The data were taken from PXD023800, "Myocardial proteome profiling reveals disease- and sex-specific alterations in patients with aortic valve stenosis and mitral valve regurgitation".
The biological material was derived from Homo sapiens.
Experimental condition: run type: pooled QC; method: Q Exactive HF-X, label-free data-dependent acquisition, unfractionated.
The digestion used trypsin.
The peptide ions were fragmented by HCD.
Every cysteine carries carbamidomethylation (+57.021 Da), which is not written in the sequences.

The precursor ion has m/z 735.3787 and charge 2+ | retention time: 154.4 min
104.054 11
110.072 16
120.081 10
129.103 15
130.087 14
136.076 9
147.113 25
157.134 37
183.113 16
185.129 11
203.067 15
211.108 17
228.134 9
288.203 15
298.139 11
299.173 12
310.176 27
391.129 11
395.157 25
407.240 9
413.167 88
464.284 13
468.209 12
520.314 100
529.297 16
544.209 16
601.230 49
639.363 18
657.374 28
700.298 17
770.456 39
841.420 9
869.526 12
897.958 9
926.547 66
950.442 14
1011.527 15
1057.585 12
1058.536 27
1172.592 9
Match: (-17.03)-QVSDMGVIHPLYK (99%)
Mods: cyclisation to pyroglutamate on the N-terminus
Elemental formula: C67H104N16O19S
Theoretical neutral mass: 1468.7384 Da
Precursor error: +3.0 ppm
Bond coverage: 10 of 12
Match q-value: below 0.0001
Taxon: Homo sapiens
Residues whose order the peaks leave open: Q1-V2, P10-L11
Annotated peaks:
y1: 147.11
y2: 310.18
y4: 520.31
y5: 657.37
y6: 770.46
y7: 869.53
y8: 926.55
y9: 1057.59
y9++: 529.30
b2: 211.11
b3: 298.14
b4: 413.17
b5: 544.21
b6: 601.23
b7: 700.30
b9: 950.44
y1-H2O: 129.10
y1-NH3: 130.09
b4-H2O: 395.16
a2: 183.11
internal SD: 203.07
internal SDMG: 391.13
internal GVIH: 407.24
imm(M): 104.05
imm(H): 110.07
imm(Y): 136.08